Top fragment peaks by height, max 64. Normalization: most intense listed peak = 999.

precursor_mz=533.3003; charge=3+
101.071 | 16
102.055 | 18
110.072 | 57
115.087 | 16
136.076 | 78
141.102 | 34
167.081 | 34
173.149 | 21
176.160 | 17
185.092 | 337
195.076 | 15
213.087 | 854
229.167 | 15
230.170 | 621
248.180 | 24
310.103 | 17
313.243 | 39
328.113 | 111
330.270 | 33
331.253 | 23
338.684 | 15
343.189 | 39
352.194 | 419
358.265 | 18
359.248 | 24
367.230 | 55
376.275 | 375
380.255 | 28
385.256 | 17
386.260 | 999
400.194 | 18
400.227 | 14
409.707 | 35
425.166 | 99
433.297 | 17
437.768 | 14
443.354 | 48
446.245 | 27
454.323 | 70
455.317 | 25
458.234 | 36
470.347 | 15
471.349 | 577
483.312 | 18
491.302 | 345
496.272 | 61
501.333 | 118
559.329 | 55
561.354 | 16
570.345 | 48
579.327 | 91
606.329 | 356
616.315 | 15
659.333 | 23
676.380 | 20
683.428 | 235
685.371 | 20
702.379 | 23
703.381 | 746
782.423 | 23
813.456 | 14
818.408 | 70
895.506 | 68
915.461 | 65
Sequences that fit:
  LK(tmt)PDPDPDDK(tmt), probability 99%
Modifications: a TMT 6/10/11-plex tag on K2 and a TMT 6/10/11-plex tag on K10
Chemical formula: C65[13C]8H118N14[15N]2O23
Precursor mass error: +1.6 ppm
Explained intensity: 72%
Cleavages seen: 7 of 9
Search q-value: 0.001
Neutral mass: 1596.879 Da
Order taken from the database: L1-K2, P3-D4
Matched peaks:
* 376.275 = y1
* 491.302 = y2
* 606.329 = y3
* 703.381 = y4
* 352.194 = y4++
* 818.408 = y5
* 409.707 = y5++
* 915.461 = y6
* 458.234 = y6++
* 471.349 = b2
* 683.428 = b4
* 895.506 = b6
* 358.265 = y1-H2O
* 359.248 = y1-NH3
* 685.371 = y4-H2O
* 343.189 = y4-H2O++
* 454.323 = b2-NH3
* 443.354 = a2
* 185.092 = int PD-CO
* 213.087 = int PD
* 328.113 = int DPD
* 425.166 = int PDPD
* 455.317 = int K(tmt)P
* 570.345 = int K(tmt)PD
* 230.170 = cleaved tag

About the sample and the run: The sample was obtained from Rattus norvegicus. The protease used was trypsin. Fragmentation: HCD; instrument: Q Exactive.